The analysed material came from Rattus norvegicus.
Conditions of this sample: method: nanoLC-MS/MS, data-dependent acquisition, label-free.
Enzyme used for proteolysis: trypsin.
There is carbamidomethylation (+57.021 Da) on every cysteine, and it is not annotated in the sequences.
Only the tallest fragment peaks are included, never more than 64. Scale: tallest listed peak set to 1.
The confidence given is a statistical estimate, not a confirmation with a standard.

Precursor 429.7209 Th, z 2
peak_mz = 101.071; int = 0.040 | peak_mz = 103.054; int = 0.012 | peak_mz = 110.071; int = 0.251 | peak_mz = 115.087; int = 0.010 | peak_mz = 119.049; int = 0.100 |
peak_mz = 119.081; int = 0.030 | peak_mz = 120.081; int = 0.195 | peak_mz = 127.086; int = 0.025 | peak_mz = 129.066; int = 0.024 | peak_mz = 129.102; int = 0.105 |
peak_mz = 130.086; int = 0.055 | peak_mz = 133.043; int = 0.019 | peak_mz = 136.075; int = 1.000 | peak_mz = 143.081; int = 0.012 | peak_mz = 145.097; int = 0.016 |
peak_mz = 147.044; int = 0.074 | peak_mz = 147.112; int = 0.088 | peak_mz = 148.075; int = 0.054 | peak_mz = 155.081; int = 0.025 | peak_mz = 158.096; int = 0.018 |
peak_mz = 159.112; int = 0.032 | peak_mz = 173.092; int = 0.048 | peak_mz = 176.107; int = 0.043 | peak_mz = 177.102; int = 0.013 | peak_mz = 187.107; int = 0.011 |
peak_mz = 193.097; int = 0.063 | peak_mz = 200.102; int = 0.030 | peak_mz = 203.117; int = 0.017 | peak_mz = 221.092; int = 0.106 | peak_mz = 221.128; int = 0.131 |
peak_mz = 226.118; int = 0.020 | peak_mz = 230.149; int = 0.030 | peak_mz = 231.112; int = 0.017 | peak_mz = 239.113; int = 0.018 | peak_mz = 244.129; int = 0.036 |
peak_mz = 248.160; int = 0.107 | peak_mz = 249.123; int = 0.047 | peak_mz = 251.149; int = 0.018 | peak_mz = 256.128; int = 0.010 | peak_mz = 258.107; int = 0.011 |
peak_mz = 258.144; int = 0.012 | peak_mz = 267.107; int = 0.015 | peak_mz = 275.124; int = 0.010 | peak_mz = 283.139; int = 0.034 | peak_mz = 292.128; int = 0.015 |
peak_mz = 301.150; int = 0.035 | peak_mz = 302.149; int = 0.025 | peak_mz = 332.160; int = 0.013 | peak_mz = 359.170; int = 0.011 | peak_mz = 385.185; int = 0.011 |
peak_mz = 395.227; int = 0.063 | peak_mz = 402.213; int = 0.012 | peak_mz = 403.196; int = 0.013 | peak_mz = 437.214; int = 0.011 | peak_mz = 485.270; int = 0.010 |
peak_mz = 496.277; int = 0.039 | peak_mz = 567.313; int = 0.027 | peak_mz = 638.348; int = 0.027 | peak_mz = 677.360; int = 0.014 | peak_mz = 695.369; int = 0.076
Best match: YGAATFTK (confidence 99%)
Monoisotopic mass: 857.4283 Da | Precursor error: -1.2 ppm | Intensity explained: 73% | Observed mass: 857.427 Da | Order not shown by the fragments: none
Matched peaks:
mz,ion
101.071,internal-GA-CO
115.087,internal-AA-CO
120.081,imm(F)
129.066,internal-GA
129.102,y1-H2O
130.086,y1-NH3
136.075,imm(Y)
143.081,internal-AA
145.097,internal-AT-CO
147.112,y1
155.081,internal-AT-H2O
173.092,internal-AT
193.097,a2
200.102,internal-GAA
221.092,b2
221.128,internal-TF-CO
226.118,internal-AAT-H2O
230.149,y2-H2O
231.112,internal-TF-H2O
244.129,internal-AAT
248.160,y2
249.123,internal-TF
292.128,b3
301.150,internal-GAAT
395.227,y3
496.277,y4
567.313,y5
638.348,y6
677.360,y7-H2O
695.369,y7